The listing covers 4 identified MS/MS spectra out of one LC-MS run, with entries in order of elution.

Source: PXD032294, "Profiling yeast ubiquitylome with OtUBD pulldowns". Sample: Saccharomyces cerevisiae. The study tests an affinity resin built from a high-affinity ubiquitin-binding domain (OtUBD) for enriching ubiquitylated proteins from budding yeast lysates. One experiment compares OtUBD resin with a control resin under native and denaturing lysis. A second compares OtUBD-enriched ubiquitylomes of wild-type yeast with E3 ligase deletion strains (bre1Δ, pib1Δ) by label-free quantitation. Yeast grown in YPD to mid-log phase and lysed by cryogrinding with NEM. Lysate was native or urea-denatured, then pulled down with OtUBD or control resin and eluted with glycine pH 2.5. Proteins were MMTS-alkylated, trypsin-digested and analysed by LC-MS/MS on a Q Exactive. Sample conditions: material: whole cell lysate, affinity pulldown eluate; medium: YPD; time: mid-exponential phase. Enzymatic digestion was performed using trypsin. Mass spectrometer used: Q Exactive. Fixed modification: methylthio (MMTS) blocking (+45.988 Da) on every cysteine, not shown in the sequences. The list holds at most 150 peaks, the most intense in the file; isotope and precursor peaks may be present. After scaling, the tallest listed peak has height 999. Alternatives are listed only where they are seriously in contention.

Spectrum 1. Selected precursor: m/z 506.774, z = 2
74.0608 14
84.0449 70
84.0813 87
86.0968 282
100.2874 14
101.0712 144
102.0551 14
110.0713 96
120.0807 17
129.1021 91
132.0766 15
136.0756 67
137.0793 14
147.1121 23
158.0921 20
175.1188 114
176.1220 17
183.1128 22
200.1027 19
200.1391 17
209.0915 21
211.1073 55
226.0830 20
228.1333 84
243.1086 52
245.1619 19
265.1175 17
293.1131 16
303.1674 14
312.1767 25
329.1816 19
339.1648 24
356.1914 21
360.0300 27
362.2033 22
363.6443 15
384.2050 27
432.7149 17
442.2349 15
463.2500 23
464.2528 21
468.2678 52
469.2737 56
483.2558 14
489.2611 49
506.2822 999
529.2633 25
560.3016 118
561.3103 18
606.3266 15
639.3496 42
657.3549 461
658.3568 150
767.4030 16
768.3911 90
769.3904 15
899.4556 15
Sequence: INQPPTGSAK
Certainty: very high, 99%
Close rivals: none
Chemical formula: C43H73N13O15
Theoretical neutral mass: 1011.5349 Da
Explained intensity: 52%
Backbone bonds with an ion: 7 of 9
Protein's organism: Saccharomyces cerevisiae
Explained peaks: 74.0608 = imm. T, 84.0449 = imm. Q-NH3, 84.0813 = imm. K-NH3, 86.0968 = imm. L/I, 101.0712 = imm. Q, 129.1021 = y1-H2O, 147.1121 = y1, 200.1391 = a2, 211.1073 = b2-NH3, 228.1333 = b2, 243.1086 = internal NQ, 329.1816 = y7²⁺, 339.1648 = b3-NH3, 356.1914 = b3, 362.2033 = y4, 384.2050 = y8-H2O²⁺, 463.2500 = y5, 560.3016 = y6, 561.3103 = y6 iso1, 639.3496 = y7-H2O, 657.3549 = y7, 658.3568 = y7 iso1, 767.4030 = y8-H2O, 768.3911 = y8-NH3, 769.3904 = y8-NH3 iso1, 899.4556 = y9

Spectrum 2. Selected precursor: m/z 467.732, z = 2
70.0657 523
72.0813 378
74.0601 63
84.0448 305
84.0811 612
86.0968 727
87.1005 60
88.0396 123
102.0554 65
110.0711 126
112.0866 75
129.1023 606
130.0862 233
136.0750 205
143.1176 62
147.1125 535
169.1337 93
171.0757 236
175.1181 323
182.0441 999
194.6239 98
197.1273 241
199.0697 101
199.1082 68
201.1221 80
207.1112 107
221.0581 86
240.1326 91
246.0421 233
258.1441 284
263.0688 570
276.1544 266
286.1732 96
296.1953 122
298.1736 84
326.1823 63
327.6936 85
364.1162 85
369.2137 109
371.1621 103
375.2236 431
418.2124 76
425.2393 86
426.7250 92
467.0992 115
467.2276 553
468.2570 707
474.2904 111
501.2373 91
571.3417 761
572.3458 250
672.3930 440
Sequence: DM(ox)TPVVEK
Certainty: very high, 99%
Close rivals: none
Chemical formula: C39H67N9O15S
Theoretical neutral mass: 933.4477 Da
Explained intensity: 58%
Backbone bonds with an ion: 6 of 7
Protein's organism: Saccharomyces cerevisiae
Explained peaks: 70.0657 = imm. P, 72.0813 = imm. V, 74.0601 = imm. T, 84.0448 = imm. E-H2O, 84.0811 = imm. K-NH3, 88.0396 = a1, 102.0554 = imm. E, 129.1023 = y1-H2O, 130.0862 = y1-NH3, 147.1125 = y1, 169.1337 = internal PV-CO, 197.1273 = internal PV, 199.0697 = b2-CH4SO, 199.1082 = internal TP, 258.1441 = y2-H2O, 263.0688 = b2, 276.1544 = y2, 286.1732 = y5²⁺, 296.1953 = internal PVV, 298.1736 = internal TPV, 327.6936 = y6-H2O²⁺, 364.1162 = b3, 375.2236 = y3, 425.2393 = internal PVVE, 474.2904 = y4, 571.3417 = y5, 572.3458 = y5 iso1, 672.3930 = y6

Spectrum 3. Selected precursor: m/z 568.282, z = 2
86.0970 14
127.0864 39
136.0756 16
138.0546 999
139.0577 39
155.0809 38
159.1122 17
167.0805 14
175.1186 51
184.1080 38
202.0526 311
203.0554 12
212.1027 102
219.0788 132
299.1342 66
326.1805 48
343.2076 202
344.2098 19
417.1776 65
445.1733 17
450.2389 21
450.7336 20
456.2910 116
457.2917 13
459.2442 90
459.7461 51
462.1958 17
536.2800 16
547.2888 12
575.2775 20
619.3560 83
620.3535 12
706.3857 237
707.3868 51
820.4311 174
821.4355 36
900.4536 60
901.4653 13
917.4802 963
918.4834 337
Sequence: AM(ox)PNSYLPAR
Certainty: very high, 99%
Close rivals: none
Chemical formula: C49H78N14O15S
Theoretical neutral mass: 1134.5492 Da
Explained intensity: 66%
Backbone bonds with an ion: 7 of 9
Protein's organism: Saccharomyces cerevisiae
Explained peaks: 86.0970 = imm. L/I, 136.0756 = imm. Y, 155.0809 = b2-CH4SO, 175.1186 = y1, 184.1080 = internal PN-CO, 212.1027 = internal PN, 219.0788 = b2, 299.1342 = internal PNS, 326.1805 = y3-NH3, 343.2076 = y3, 344.2098 = y3 iso1, 450.2389 = y8-H2O²⁺, 450.7336 = y8-NH3²⁺, 456.2910 = y4, 457.2917 = y4 iso1, 459.2442 = y8²⁺, 459.7461 = y8²⁺ iso1, 462.1958 = internal PNSY, 536.2800 = p-CH4SO²⁺, 575.2775 = internal PNSYL, 619.3560 = y5, 620.3535 = y5 iso1, 706.3857 = y6, 707.3868 = y6 iso1, 820.4311 = y7, 821.4355 = y7 iso1, 900.4536 = y8-NH3, 917.4802 = y8, 918.4834 = y8 iso1

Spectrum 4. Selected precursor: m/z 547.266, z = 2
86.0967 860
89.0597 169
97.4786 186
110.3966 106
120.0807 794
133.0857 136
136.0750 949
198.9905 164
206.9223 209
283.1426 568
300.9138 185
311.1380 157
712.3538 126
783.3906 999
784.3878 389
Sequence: YFAGFFWR
Certainty: high, 90%
Close rivals: none
Chemical formula: C58H68N12O10
Theoretical neutral mass: 1092.5181 Da
Explained intensity: 66%
Backbone bonds with an ion: 2 of 7
Protein's organism: Saccharomyces cerevisiae
Explained peaks: 120.0807 = imm. F, 136.0750 = imm. Y, 283.1426 = a2, 311.1380 = b2, 712.3538 = y5, 783.3906 = y6, 784.3878 = y6 iso1